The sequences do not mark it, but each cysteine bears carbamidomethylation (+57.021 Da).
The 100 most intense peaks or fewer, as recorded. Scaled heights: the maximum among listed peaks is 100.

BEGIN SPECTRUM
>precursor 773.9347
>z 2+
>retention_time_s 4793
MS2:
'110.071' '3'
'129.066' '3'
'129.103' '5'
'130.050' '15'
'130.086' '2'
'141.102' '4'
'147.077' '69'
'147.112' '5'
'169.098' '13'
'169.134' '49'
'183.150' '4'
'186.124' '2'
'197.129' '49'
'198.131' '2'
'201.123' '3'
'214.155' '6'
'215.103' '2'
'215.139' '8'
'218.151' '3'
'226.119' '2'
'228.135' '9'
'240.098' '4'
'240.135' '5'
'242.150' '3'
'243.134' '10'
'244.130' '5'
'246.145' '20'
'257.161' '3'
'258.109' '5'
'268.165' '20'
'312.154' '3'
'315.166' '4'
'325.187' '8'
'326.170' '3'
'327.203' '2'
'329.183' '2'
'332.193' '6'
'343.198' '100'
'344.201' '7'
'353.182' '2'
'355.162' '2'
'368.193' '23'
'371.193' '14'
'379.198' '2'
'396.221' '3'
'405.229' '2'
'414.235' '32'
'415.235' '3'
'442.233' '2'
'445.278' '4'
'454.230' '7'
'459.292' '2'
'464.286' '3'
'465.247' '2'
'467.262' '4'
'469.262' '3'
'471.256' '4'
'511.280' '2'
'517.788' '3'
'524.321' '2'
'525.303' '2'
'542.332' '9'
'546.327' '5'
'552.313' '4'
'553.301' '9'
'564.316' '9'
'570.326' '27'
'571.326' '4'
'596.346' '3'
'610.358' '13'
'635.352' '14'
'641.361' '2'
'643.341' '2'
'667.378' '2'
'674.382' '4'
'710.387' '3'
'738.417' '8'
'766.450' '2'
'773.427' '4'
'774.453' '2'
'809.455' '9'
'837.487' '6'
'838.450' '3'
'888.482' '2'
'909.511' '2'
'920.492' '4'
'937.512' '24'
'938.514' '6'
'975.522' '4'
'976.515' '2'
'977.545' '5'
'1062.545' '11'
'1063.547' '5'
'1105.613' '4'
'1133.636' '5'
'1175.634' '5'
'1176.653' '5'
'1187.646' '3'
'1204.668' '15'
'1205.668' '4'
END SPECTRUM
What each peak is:
* 129.066 = y1-H2O
* 130.050 = y1-NH3
* 141.102 = int PA-CO
* 147.077 = y1
* 169.098 = int PA
* 169.134 = int VP-CO
* 197.129 = int VP
* 198.131 = int VP 13C
* 215.103 = int DV
* 226.119 = b2-H2O
* 228.135 = y2-H2O
* 240.135 = int PAA
* 244.130 = b2
* 246.145 = y2
* 268.165 = int VPA
* 325.187 = b3-H2O
* 326.170 = b3-NH3
* 327.203 = int VQV
* 343.198 = b3
* 344.201 = b3 13C
* 368.193 = int PAAQ
* 396.221 = b8-H2O++
* 405.229 = b8++
* 414.235 = y4
* 415.235 = y4 13C
* 442.233 = int DVQV
* 454.230 = b4-NH3
* 464.286 = int PVAPV
* 465.247 = int PAAQP
* 469.262 = b9++
* 471.256 = b4
* 517.788 = b10++
* 542.332 = a5
* 552.313 = b5-H2O
* 553.301 = b5-NH3
* 564.316 = int PAAQPV
* 570.326 = b5
* 571.326 = b5 13C
* 610.358 = y6
* 667.378 = b6
* 738.417 = b7
* 809.455 = b8
* 909.511 = a9
* 920.492 = b9-NH3
* 937.512 = b9
* 938.514 = b9 13C
* 977.545 = y10
* 1133.636 = b11
* 1187.646 = b12-NH3
* 1204.668 = b12
* 1205.668 = b12 13C
Sequences that fit:
1. KDVQVPAAQPVAPVQ, secure, 99%
Modifications: none | Precursor mass error: +2.2 ppm | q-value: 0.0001 | Source protein: Small ribosomal subunit protein uS3 (rps-3, P48152) | Position in protein: 233-247 | Observed mass: 1545.855 Da | Order taken from the database: K1-D2

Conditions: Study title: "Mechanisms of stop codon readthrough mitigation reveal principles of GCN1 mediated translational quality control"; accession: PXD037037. The study covers Caenorhabditis elegans and Homo sapiens. The protein sample was treated with trypsin for digestion. Fragmentation by HCD; spectra measured on Q Exactive HF.